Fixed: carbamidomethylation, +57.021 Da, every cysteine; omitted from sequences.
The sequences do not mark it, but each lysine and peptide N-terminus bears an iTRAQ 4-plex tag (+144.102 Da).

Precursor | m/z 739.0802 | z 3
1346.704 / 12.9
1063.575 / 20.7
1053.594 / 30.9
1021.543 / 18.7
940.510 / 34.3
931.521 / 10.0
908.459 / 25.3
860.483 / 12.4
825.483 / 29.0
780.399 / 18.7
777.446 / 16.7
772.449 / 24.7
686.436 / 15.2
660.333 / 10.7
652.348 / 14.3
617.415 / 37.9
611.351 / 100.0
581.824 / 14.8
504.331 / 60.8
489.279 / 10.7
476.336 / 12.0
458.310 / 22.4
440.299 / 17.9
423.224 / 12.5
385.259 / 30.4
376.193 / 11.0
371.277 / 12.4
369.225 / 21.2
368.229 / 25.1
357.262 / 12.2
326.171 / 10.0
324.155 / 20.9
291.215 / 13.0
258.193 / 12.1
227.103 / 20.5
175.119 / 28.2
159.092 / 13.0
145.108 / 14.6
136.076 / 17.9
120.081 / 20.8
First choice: VLFICTANVIDTIPEPLR [0.99]
Formula: C98[13C]3H167N24[15N]O28S; Calculated monoisotopic mass: 2214.2204 Da; Error: -0.7 ppm; Source protein: Lon protease homolog, mitochondrial (Lonp1, Q8CGK3); Observed mass: 2214.219 Da
Annotated peaks: 611.351 -> y5; 504.331 -> b3; 617.415 -> b4; 940.510 -> y8; 1053.594 -> y9; 385.259 -> y3; 825.483 -> y7; 175.119 -> y1; 368.229 -> y3-NH3; 324.155 -> internal PEP; 120.081 -> imm. F; 1063.575 -> b8; 227.103 -> internal PE; 777.446 -> b5; 145.108 -> whole tag; 860.483 -> b6-H2O; 357.262 -> b2; 476.336 -> a3; 931.521 -> b7-H2O

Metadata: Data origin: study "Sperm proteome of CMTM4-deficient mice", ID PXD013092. Source species: Mus musculus. The sample: material: sperm; itraq mix: Cmtm4 knockout and wild type. Proteolytic enzyme: trypsin. Which instrument? Q Exactive.